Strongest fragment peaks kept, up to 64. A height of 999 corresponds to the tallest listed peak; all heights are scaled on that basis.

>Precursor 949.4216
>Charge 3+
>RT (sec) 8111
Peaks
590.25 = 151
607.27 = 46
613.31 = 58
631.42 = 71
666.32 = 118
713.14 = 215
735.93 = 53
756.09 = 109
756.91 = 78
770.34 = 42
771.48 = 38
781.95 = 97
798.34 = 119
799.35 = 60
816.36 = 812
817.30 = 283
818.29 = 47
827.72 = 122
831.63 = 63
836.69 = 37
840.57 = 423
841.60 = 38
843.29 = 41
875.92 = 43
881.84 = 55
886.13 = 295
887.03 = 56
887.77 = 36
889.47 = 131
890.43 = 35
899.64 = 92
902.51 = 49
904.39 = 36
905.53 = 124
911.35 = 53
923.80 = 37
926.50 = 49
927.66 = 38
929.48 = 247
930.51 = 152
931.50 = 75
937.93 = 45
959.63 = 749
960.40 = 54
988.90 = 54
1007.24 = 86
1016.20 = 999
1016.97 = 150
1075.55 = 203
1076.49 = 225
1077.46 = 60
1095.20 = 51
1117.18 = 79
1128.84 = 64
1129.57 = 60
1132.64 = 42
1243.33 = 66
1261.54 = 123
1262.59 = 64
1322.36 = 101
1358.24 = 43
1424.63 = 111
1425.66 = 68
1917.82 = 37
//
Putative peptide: (tmt)-VDSDDQWGEYSC(cam)VFLPEPMGTAN (fairly confident, 90%)
Mods: a TMT 6/10/11-plex tag on the N-terminus and carbamidomethylation on C12
Molecular formula: C121[13C]4H181N28[15N]O43S2
Calculated mass: 2845.2414 Da
Mass error: +0.6 ppm
Share of listed intensity explained: 63%
Cleavages seen: 11 of 22
Protein match: Basigin (BSG, P35613)
Protein positions: 192-214
Observed mass: 2845.243 Da
Specificity: one end was not made by the enzyme
Peaks accounted for:
  1016.20 b15(2+)
  816.36 y8
  959.63 b14(2+)
  886.13 b13(2+)
  817.30 y8 isotope
  929.48 y9
  1076.49 y10
  1075.55 b7
  930.51 y9 isotope
  590.25 y6
  889.47 b6
  1261.54 b9
  798.34 y8-H2O
  1424.63 b10
  756.09 b11(2+)
  1322.36 b21(2+)
  1007.24 b15-H2O(2+)
  1425.66 b10 isotope
  1077.46 y10 isotope
  911.35 y9-H2O
  1132.64 b8
  1917.82 b14
  890.43 b6 isotope

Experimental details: The sample originates from Homo sapiens. Sample conditions: fraction: 17. Proteolytic enzyme: trypsin. The measurements used Orbitrap Fusion Lumos as the mass spectrometer and CID for fragmentation. MS2 resolution: low (0.5 m/z tolerance).